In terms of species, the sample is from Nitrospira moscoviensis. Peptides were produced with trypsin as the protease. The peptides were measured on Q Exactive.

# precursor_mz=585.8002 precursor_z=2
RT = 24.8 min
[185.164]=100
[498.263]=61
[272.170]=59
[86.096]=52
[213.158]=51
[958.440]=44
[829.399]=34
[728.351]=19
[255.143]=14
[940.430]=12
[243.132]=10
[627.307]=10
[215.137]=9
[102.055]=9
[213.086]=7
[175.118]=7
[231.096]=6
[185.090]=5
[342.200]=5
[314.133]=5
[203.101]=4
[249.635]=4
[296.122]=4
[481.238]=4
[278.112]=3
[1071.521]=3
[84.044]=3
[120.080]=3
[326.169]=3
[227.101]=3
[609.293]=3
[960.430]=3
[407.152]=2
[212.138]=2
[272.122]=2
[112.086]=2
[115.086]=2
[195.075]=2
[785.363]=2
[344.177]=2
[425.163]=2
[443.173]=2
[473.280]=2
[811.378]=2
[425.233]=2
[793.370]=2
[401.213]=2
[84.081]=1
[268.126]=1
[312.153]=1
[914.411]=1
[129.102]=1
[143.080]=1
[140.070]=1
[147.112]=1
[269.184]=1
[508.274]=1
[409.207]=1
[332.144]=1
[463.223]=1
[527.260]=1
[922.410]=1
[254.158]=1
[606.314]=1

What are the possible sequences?
- VLETTEPEPR, near certain

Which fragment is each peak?
84.044 (immonium E-H2O), 86.096 (immonium L/I), 102.055 (immonium E), 112.086 (immonium R-NH3), 175.118 (y1), 185.090 (internal TT-H2O), 185.164 (a2), 203.101 (internal TT), 213.086 (internal ET-H2O), 213.158 (b2), 215.137 (internal LE-CO), 227.101 (internal EP), 231.096 (internal ET), 243.132 (internal LE), 254.158 (y2-H2O), 255.143 (y2-NH3), 272.170 (y2), 314.133 (internal ETT-H2O), 326.169 (internal LET-H2O), 332.144 (internal ETT), 342.200 (b3), 344.177 (internal LET), 401.213 (y3), 425.233 (b4-H2O), 481.238 (y4-NH3), 498.263 (y4), 527.260 (y9-H2O²⁺), 609.293 (y5-H2O), 627.307 (y5), 728.351 (y6), 829.399 (y7), 940.430 (y8-H2O), 958.440 (y8), 1071.521 (y9)

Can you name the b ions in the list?
b2 and b3.